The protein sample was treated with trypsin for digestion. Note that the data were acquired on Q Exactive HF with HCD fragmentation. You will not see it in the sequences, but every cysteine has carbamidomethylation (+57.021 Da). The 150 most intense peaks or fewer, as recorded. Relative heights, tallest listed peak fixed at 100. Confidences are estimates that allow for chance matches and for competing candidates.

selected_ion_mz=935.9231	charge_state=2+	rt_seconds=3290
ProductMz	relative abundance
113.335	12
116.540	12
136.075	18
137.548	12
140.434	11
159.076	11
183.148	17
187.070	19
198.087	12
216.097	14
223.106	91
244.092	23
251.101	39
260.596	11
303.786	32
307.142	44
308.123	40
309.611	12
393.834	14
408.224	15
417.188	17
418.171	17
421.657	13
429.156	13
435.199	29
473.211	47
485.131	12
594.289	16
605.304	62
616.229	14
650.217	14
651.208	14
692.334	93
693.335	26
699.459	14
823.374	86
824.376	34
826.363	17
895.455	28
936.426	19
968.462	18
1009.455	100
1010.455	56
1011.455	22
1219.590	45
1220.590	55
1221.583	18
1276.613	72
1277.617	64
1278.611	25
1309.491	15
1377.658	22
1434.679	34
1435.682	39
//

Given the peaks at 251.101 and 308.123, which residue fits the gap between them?
The match is glycine (G): gap 57.022, residue mass 57.021.

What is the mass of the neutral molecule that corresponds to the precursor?
1869.832 Da, found by subtracting 1.00728 from the m/z and multiplying the difference by 2.

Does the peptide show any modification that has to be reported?
Nope.

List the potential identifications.
SYGEGTGPIWMSGLQCK
How sure: 0.99

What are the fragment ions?
imm Y = 136.075; int. GT = 159.076; int. GE = 187.070; int. GTG-H2O = 198.087; int. GTG = 216.097; a2 = 223.106; int. GEG = 244.092; b2 = 251.101; y2 = 307.142; b3 = 308.123; y3-H2O = 417.188; y3-NH3 = 418.171; y3 = 435.199; y5 = 605.304; y6 = 692.334; y6 iso1 = 693.335; y7 = 823.374; y7 iso1 = 824.376; y8 = 1009.455; y8 iso1 = 1010.455; y8 iso2 = 1011.455; y10 = 1219.590; y10 iso1 = 1220.590; y11 = 1276.613; y11 iso1 = 1277.617; y11 iso2 = 1278.611; y12 = 1377.658; y13 = 1434.679; y13 iso1 = 1435.682

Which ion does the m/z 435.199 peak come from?
The ion y3 accounts for m/z 435.199: the last 3 residues (QCK), charge 1+.

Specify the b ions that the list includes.
b2 and b3.

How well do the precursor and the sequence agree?
The calculated m/z equals 935.9268; accordingly, the error equals -3.9 ppm.